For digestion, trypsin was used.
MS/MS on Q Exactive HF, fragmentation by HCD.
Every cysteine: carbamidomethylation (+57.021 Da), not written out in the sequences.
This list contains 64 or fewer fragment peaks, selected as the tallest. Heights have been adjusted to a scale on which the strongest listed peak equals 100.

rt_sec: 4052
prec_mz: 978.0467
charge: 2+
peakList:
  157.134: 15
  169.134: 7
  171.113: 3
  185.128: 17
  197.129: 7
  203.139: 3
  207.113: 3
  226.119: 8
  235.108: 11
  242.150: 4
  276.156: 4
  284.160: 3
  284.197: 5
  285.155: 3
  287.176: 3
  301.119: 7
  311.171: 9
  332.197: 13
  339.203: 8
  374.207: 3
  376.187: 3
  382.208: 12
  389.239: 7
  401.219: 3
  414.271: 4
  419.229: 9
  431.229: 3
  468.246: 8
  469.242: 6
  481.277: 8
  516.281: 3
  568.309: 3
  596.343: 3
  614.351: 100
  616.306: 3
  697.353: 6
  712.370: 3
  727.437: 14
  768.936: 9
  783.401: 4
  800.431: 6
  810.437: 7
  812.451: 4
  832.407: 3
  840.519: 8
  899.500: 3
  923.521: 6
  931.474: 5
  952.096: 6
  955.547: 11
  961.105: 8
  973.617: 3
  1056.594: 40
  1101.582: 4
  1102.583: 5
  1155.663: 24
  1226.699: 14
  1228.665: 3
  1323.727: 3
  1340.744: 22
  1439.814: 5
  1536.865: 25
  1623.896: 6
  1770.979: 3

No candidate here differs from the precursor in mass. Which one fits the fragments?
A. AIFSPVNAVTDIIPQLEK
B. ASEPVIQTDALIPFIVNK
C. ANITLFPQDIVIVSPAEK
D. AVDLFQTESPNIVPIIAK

Result: A, AIFSPVNAVTDIIPQLEK. b and y ion matches: 23 for A, 0 for B, 1 for C and 1 for D.

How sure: confident, 99%
Peak annotations: 614.35 y5; 1056.59 y9; 1536.87 y14; 1155.66 y10; 1340.74 y12; 185.13 b2; 157.13 a2; 1226.70 y11; 727.44 y6; 332.20 b3; 382.21 int. PVNA; 235.11 int. FS; 955.55 y8; 311.17 int. PVN; 419.23 b4; 768.94 y14^2; 840.52 y7; 481.28 int. PVNAV; 339.20 int. IPQ; 226.12 int. PQ; 468.25 int. PQLE; 169.13 int. PV-CO; 389.24 y3; 197.13 int. PV; 1623.90 y15; 800.43 b8; 1439.81 y13; 242.15 int. QL; 812.45 y15^2; 276.16 y2; 783.40 b8-NH3; 596.34 y5-H2O; 1228.67 b12; 401.22 b4-H2O; 712.37 b7-NH3; 171.11 int. AV; 899.50 b9; 207.11 int. FS-CO; 1323.73 b13-H2O; 284.16 int. SPV; 516.28 b5; 285.16 int. VNA; 1770.98 y16; 431.23 int. FSPV